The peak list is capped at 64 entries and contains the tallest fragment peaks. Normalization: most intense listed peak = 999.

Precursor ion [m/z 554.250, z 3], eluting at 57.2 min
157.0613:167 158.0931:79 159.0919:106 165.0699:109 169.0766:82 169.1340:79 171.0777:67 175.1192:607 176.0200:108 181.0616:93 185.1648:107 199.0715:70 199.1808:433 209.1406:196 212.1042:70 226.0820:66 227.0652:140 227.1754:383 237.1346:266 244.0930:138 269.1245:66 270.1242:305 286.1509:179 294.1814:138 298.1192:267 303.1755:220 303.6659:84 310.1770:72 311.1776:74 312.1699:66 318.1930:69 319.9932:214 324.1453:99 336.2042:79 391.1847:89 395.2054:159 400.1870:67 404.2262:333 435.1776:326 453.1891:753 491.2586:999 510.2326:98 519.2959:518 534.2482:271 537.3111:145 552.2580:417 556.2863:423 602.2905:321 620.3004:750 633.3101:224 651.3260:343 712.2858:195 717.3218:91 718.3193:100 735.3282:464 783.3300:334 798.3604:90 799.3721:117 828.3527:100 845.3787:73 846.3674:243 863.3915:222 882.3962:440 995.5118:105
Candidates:
1. [Acetyl]-SWHVVM[Oxidation]QDESTQR | strong
Elemental formula: C69H105N21O25S; Matched intensity: 58%; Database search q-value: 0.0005; Observed mass: 1659.728 Da; Residues whose order the peaks leave open: S1-H3
Explained peaks: y1-NH3 = 158.0931, W immonium = 159.0919, y1 = 175.1192, int. HV-CO = 209.1406, int. HV = 237.1346, int. QD = 244.0930, y2-NH3 = 286.1509, b2-H2O = 298.1192, y2 = 303.1755, int. WH = 324.1453, int. HVV = 336.2042, y3 = 404.2262, b3-H2O = 435.1776, b3 = 453.1891, y4 = 491.2586, b4-H2O = 534.2482, b4 = 552.2580, y5-H2O = 602.2905, y5 = 620.3004, b5-H2O = 633.3101, b5 = 651.3260, y6-H2O = 717.3218, y6 = 735.3282, b6 = 798.3604, y7-H2O = 845.3787, y7-NH3 = 846.3674, y7 = 863.3915

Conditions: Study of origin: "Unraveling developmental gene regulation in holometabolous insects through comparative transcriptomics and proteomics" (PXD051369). The sample was taken from Bombyx mori. The sample: material: whole animal; time: egg, freshly laid (white); stage: egg. Digestion enzyme: trypsin. Acquisition details: instrument Orbitrap Exploris 480, fragmentation HCD.